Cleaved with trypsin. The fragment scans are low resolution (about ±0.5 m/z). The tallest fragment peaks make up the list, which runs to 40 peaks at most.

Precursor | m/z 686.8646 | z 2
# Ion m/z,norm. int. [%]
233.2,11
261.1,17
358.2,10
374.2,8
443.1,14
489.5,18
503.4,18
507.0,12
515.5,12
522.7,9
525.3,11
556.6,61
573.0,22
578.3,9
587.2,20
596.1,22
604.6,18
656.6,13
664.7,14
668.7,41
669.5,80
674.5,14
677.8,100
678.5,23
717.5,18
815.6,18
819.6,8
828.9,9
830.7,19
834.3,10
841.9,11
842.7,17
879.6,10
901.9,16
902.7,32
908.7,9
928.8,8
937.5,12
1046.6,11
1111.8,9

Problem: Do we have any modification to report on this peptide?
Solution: No, none.

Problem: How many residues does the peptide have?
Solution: Residue count: 11.

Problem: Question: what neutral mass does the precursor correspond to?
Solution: The value is 1371.715 Da, the product of (m/z − 1.00728) and 2.

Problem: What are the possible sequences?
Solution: EVDQALLDKWR
ID confidence: 99%

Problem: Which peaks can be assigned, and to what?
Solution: y3 at 489.5, y4 at 604.6, y5 at 717.5, y6 at 830.7, y7 at 901.9, y9^2 at 573.0, b6 at 656.6, b5-H2O at 525.3, y8^2 or a5 at 515.5, precursor-H2O^2 at 677.8

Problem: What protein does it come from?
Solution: Isoleucine--tRNA ligase (ileS, A6QG93), residues 789 to 799.

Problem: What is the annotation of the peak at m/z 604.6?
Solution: The ion observed at m/z 604.6 is y4. It represents the last 4 residues (DKWR), charge 1+.

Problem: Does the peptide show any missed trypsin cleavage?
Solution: 1, located after K9.

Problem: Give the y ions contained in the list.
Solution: y3, y4, y5, y6, y7 and y9.